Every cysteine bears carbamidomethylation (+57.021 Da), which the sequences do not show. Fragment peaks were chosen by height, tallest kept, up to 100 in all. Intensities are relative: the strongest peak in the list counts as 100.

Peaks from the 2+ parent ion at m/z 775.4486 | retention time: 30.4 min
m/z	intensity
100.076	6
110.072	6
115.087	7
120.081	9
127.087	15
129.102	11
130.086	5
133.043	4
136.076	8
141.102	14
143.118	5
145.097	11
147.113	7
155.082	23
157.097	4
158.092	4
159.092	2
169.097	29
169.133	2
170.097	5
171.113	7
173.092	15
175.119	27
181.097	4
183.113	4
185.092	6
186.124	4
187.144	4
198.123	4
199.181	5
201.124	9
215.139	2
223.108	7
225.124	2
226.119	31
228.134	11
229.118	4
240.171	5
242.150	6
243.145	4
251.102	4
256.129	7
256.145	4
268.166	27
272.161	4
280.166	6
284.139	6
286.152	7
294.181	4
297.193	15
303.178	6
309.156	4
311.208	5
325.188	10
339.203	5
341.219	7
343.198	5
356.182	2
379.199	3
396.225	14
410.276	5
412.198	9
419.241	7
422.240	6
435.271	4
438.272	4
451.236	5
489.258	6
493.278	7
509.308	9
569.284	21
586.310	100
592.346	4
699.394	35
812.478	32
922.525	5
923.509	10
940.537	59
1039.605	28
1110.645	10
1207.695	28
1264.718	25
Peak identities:
175.119,y1
303.178,y2
489.258,y3
586.310,y4
699.394,y5
812.478,y6
940.537,y7
1039.605,y8
1110.645,y9
1207.695,y10
1264.718,y11
173.092,b2
343.198,b4
158.092,y1-NH3
286.152,y2-NH3
569.284,y4-NH3
923.509,y7-NH3
155.082,b2-H2O
268.166,b3-H2O
325.188,b4-H2O
422.240,b5-H2O
493.278,b6-H2O
592.346,b7-H2O
145.097,a2
141.102,internal PA-CO
143.118,internal LG-CO
169.097,internal PA
171.113,internal LG
187.144,internal TL-CO
215.139,internal TL
226.119,internal GPA
228.134,internal VQ
242.150,internal QL
256.145,internal PW-CO
272.161,internal TLG
284.139,internal PW
339.203,internal LGPA
341.219,internal VQL
396.225,internal PAVQ
412.198,internal PWQ
509.308,internal PAVQL
159.092,immonium W
Hits: {"ATLGPAVQLLPWQR": "99%"}
Formula: C72H116N20O18
Theoretical neutral mass: 1548.8776 Da
Mass error: +3.2 ppm
Source protein: Complement factor D (A0A3Q2LBP6)
Residues: 284-297
Species: Equus caballus
Order not shown by the fragments: A1-T2

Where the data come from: The biological source of the sample is Equus caballus. The sample: material: synovial fluid; extract: ProteoMiner depleted. enzyme=trypsin. Note that the instrument was Q Exactive.